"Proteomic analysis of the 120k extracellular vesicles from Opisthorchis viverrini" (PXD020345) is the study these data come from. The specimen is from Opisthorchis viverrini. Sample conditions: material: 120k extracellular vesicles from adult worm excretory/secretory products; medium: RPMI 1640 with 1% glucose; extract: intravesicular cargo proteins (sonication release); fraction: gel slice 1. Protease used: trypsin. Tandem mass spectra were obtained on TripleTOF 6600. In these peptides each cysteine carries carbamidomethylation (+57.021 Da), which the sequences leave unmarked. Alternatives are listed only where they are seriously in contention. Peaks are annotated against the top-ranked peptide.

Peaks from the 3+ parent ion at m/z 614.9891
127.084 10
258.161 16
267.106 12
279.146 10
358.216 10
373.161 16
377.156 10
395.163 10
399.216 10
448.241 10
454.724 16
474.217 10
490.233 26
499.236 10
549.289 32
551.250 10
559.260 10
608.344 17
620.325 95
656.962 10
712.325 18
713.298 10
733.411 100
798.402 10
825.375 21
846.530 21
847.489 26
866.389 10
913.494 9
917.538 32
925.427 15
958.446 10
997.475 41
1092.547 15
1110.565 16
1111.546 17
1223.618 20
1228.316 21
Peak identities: 448.24 y4, 549.29 y5 +T, 620.33 y6 +A, 733.41 y7 +L, 917.54 y9 +AL, 267.11 b2 +EH, 395.16 b3 +Q, 712.33 b6 +PGY, 825.38 b7 +L, 997.48 b9 +TA, 499.24 b9++, 1110.57 b10 +L, 1223.62 b11 +L, 798.40 b15++, 358.22 y7-H2O++, 377.16 b3-H2O, 474.22 b4-H2O, 454.72 b8-H2O++, 490.23 b9-H2O++, 1092.55 b10-H2O
Candidate: EHQPGYLTALLATEATK, 99%
Mods: none
Calculated monoisotopic mass: 1841.9523 Da
Precursor mass error: -3.7 ppm
Explained intensity: 67%
Bonds covered: 11 of 16
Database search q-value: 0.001
Precursor neutral mass: 1841.945 Da
Order taken from the database: E1-H2, P4-Y6, E14-A15, T16-K17